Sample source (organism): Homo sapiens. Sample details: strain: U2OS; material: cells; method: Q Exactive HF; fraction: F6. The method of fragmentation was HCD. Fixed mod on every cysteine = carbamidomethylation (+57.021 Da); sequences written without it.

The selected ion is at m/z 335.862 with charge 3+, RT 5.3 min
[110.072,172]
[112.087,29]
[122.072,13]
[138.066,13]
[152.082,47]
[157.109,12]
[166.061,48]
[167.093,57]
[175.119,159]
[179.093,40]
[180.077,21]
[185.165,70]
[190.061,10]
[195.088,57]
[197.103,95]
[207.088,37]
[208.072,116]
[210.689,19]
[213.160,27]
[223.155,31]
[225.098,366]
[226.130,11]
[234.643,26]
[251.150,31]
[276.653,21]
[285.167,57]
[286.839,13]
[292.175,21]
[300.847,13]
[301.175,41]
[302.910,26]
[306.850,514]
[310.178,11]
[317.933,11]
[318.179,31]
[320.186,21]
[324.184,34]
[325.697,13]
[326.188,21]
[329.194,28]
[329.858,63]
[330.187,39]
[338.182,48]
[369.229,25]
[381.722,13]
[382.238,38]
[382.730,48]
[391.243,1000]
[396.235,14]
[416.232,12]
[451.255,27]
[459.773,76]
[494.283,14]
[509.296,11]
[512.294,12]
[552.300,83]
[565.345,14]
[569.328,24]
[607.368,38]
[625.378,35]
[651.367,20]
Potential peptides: {"SHLVTHRR": "99%"}
Molecular formula: C42H72N18O11
Monoisotopic mass: 1004.5628 Da
Share of listed intensity explained: 79%
Backbone bonds with an ion: 6 of 7
Fragment ions: {"y6 2+": 391.243, "y7 3+": 306.850, "b2": 225.098, "immonium H": 110.072, "y1": 175.119, "a2": 197.103, "y4-NH3": 552.300, "y7 2+": 459.773, "internal LV-CO": 185.165, "prec-H2O 3+": 329.858, "y4 2+": 285.167, "y6-NH3 2+": 382.730, "b3": 338.182, "prec-NH3 3+": 330.187, "y6-H2O 2+": 382.238, "b2-H2O": 207.088, "internal HL-CO": 223.155, "internal HL": 251.150, "immonium R-NH3": 112.087, "internal LV": 213.160, "y3-NH3": 451.255, "y3 2+": 234.643, "y4": 569.328, "y5-NH3 2+": 326.188, "y4-NH3 2+": 276.653, "y5-NH3": 651.367, "internal VTHR": 494.283, "y5-H2O 2+": 325.697, "y1-H2O": 157.109, "b7 2+": 416.232, "y3-NH3 2+": 226.130}